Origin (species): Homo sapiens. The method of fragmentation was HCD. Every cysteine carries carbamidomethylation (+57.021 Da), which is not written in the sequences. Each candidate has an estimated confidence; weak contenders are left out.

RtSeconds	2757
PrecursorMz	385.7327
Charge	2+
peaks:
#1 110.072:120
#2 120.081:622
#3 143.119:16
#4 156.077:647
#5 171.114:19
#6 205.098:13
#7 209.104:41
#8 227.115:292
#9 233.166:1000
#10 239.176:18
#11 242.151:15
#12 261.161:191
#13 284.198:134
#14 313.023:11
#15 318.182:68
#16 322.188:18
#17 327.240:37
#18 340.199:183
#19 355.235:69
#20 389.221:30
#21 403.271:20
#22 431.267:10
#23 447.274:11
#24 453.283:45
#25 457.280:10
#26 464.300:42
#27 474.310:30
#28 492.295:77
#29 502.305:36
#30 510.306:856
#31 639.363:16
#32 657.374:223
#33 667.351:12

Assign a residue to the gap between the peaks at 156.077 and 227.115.
It works out to 71.038, which fits alanine (A) (residue mass 71.037).

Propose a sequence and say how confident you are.
LFGILAH (very high)

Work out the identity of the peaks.
  156.077 y1 +H
  227.115 y2 +A
  340.199 y3 +L
  453.283 y4 +I
  510.306 y5 +G
  657.374 y6 +F
  261.161 b2 +LF
  318.182 b3 +G
  431.267 b4 +I
  209.104 y2-H2O
  322.188 y3-H2O
  233.166 a2
  403.271 a4
  143.119 internal GI-CO
  171.114 internal GI
  205.098 internal FG
  284.198 internal GIL
  355.235 internal GILA
  110.072 imm H
  120.081 imm F

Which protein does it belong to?
Leucine-rich repeat-containing protein 49 (LRRC49, Q8IUZ0), residues 543 to 549; the same sequence is also encoded elsewhere (other genes: 1).